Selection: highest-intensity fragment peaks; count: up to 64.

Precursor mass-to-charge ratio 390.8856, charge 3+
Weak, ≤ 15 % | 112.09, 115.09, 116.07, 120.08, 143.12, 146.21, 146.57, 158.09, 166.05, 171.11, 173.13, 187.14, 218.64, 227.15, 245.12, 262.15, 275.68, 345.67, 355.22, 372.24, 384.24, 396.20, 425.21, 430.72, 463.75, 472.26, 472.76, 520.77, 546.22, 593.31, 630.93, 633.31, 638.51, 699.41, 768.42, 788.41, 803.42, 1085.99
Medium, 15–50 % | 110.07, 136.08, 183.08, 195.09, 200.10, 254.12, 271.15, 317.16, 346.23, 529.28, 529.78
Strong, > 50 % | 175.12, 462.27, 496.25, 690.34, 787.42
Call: INRPPMSISR
Confidence: 99%
Modified residues: none | Elemental formula: C49H87N17O14S | Theoretical neutral mass: 1169.6339 Da | Precursor mass error: +0.9 ppm | Share of listed intensity explained: 38% | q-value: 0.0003 | From protein: 60S ribosomal protein L18 (NCU03988, Q7RXJ4) | Residues: 56-65 | Taxon: Neurospora crassa | Neutral mass: 1169.635 Da
Annotated peaks: 175.12 (y1 +R), 262.15 (y2 +S), 462.27 (y4 +SI), 593.31 (y5 +M), 787.42 (y7 +PP), 472.26 (y8²⁺ +R), 529.28 (y9²⁺ +N), 384.24 (b3 +INR), 158.09 (y1-NH3), 245.12 (y2-NH3), 463.75 (y8-NH3²⁺), 520.77 (y9-NH3²⁺), 112.09 (Imm-R-NH3), 529.78 (y9²⁺ isotope)

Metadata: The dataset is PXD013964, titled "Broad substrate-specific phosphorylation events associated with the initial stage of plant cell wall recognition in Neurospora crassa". The sample is from Neurospora crassa. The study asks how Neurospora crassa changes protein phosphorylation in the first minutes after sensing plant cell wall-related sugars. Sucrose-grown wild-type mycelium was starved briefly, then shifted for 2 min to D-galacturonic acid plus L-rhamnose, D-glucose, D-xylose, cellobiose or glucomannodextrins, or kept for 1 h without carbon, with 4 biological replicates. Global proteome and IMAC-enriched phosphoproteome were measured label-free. The sample: strain: FGSC 2489; genotype: wild type; medium: Vogel's salts, pre-grown on 2% sucrose; treatment: cellobiose; dose: 0.5%; time: 2 minute. Cleavage enzyme: trypsin. The peptides were measured on Q Exactive.